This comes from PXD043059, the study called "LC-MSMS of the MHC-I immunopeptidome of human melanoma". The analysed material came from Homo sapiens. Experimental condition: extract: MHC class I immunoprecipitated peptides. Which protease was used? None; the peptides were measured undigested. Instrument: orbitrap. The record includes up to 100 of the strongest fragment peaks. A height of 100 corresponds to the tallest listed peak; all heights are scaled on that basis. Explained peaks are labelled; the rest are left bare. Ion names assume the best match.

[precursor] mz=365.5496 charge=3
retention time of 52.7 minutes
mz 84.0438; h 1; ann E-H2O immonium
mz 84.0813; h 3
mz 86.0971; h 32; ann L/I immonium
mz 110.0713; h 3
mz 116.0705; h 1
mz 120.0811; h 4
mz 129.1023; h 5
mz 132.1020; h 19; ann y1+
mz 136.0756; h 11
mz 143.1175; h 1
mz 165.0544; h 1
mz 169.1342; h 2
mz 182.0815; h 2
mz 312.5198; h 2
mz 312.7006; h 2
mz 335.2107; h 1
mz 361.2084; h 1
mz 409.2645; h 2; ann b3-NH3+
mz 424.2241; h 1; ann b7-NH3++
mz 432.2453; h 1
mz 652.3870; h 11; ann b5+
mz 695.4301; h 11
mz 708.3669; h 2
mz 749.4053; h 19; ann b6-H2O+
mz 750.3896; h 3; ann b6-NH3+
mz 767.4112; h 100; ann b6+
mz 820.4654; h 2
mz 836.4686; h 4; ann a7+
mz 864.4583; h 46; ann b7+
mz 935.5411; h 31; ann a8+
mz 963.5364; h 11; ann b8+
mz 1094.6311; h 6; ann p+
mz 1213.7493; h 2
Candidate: RLRPEDPVL (99%)
Modifications: none; Chemical formula: C48H83N15O14; Mass error: +2.4 ppm; Explained intensity: 84%; Cleavages seen: 4 of 8; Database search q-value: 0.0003; Organism: Homo sapiens